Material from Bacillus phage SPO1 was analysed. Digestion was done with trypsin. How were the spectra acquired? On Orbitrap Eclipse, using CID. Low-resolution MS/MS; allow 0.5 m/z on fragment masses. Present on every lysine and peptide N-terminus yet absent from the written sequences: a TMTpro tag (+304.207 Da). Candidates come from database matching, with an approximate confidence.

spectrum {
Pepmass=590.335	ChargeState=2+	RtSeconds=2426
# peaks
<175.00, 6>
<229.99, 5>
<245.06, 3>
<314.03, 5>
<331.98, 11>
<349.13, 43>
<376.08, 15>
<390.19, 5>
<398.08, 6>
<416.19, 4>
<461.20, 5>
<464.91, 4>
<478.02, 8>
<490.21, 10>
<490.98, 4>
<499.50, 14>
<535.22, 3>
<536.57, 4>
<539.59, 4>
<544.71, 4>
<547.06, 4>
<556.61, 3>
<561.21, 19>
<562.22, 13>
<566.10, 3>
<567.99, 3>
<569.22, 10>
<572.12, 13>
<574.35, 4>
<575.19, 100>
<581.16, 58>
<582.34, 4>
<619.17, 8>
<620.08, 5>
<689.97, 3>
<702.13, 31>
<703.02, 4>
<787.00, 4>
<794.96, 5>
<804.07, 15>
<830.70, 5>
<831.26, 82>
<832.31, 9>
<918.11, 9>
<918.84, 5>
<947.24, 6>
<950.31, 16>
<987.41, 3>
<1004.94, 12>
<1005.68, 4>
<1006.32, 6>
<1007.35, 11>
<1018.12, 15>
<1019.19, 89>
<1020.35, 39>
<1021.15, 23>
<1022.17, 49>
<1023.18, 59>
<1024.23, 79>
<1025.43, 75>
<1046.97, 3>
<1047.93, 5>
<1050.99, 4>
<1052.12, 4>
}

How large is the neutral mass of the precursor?
Mass (neutral) 1178.655 Da, computed as (m/z − 1.00728) × 2.

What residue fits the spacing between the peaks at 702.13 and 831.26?
Observed difference: 129.13. Matching residue: glutamate (E). Residue mass: 129.04.

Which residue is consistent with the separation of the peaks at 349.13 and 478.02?
The gap comes to 128.89. The residue that fits is glutamate (E), residue mass 129.04.

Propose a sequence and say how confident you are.
ANVLESSR
Probability: 98%

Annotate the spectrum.
y1 = 175.00 | y3 = 349.13 | y4 = 478.02 | y7 = 804.07 | b1 = 376.08 | b2 = 490.21 | b4 = 702.13 | b5 = 831.26 | b6 = 918.11 | y2-NH3 = 245.06 | y3-NH3 = 331.98 | b3-NH3 = 572.12 | b7-H2O = 987.41 | a3 = 561.21 | precursor-H2O++ = 581.16 | b4 13C = 703.02 | b5 13C = 832.31

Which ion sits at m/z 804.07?
You are looking at y7 at m/z 804.07, which corresponds to the last 7 residues (NVLESSR), charge 1+.

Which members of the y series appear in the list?
y1, y3, y4 and y7.